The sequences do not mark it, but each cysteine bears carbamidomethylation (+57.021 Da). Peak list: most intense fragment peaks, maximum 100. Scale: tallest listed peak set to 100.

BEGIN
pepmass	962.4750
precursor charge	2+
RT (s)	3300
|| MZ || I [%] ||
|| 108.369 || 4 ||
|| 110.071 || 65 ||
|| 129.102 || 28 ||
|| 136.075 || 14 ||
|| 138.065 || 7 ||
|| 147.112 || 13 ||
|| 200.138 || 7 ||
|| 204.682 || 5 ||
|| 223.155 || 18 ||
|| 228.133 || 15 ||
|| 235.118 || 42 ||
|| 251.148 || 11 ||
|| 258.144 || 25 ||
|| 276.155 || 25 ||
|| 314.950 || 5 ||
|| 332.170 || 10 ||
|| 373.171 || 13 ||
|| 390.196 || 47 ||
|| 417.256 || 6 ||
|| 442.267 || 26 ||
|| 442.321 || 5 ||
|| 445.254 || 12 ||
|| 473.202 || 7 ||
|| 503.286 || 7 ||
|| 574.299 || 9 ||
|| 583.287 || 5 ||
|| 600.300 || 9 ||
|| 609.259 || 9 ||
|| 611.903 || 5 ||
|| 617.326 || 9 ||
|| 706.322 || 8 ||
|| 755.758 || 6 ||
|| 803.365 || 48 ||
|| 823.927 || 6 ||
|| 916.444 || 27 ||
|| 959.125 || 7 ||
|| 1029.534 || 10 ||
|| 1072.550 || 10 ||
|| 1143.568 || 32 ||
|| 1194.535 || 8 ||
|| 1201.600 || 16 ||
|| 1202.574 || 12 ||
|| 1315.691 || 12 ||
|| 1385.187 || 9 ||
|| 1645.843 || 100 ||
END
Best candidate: YDPPHIEGGDILNINEK, 99%
Modifications: none; Formula: C85H130N22O29; Monoisotopic mass: 1922.9374 Da; Precursor mass error: -1.0 ppm; Matched intensity: 67%; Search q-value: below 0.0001; Residues the ladder does not order: Y1-D2, H5-I6, G8-I11
Interpreted peaks:
m/z 147.112: y1
m/z 276.155: y2
m/z 390.196: y3
m/z 503.286: y4
m/z 617.326: y5
m/z 1072.550: y10
m/z 1201.600: y11
m/z 1645.843: y15
m/z 473.202: b4
m/z 1194.535: b11
m/z 129.102: y1-H2O
m/z 258.144: y2-H2O
m/z 373.171: y3-NH3
m/z 600.300: y5-NH3
m/z 200.138: LN-CO internal
m/z 223.155: HI-CO internal
m/z 228.133: LN internal
m/z 235.118: PH internal
m/z 251.148: HI internal
m/z 332.170: PPH internal
m/z 445.254: PPHI internal
m/z 574.299: PPHIE internal
m/z 110.071: imm. H
m/z 136.075: imm. Y

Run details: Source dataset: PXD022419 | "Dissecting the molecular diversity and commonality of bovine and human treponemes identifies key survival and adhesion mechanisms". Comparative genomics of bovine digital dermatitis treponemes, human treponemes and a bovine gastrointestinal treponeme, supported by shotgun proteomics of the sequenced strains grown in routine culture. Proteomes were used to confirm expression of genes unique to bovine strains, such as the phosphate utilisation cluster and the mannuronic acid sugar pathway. Sample details: material: cell pellet. Proteins were cut into peptides with trypsin. The measurements were made on Q Exactive.